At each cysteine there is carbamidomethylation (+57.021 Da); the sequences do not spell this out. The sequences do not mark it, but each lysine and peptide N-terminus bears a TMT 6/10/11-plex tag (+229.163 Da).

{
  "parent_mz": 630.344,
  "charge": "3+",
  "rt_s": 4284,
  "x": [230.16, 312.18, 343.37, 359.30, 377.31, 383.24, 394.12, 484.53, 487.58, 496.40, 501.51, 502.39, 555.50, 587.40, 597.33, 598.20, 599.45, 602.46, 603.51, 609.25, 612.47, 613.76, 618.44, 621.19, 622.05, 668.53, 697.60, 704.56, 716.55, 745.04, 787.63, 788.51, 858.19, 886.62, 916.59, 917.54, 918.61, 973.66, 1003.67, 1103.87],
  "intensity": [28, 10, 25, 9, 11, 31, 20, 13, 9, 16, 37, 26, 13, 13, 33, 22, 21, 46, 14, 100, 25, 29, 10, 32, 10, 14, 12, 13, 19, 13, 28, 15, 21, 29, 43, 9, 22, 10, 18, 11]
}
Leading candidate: FPIEAVSTM(ox)ATIAHR
P(correct): 0.99
Modifications: oxidation on M9
Formula: C81[13C]4H138N21[15N]O24S
Bonds covered: 11 of 14
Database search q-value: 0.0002
Protein match: Pyruvate kinase (Synpcc7942_0098, Q31S39)
Species: Synechococcus elongatus
Order not fixed by the main ion series: P2-E4, T8-M9
Peak labels: 312.18 = y_2, 383.24 = y_3, 496.40 = y_4, 597.33 = y_5, 668.53 = y_6, 916.59 = y_8, 1003.67 = y_9, 377.31 = b_1, 716.55 = b_4, 787.63 = b_5, 886.62 = b_6, 973.66 = b_7, 487.58 = b_7++, 697.60 = b_11++, 858.19 = b_14++, 602.46 = b_9-H2O++, 745.04 = b_12-H2O++, 587.40 = b_3 or y_11++, 788.51 = b_5 isotope, 917.54 = y_8 isotope

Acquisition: Biological source: Synechococcus elongatus PCC 7942 = FACHB-805. Sample details: strain: PCC 7942; time: dusk; extract: insoluble pellet fraction. The protease here was trypsin. Fragmentation was carried out by CID, with Orbitrap Fusion Lumos as the instrument. MS2 resolution: low (0.5 m/z tolerance).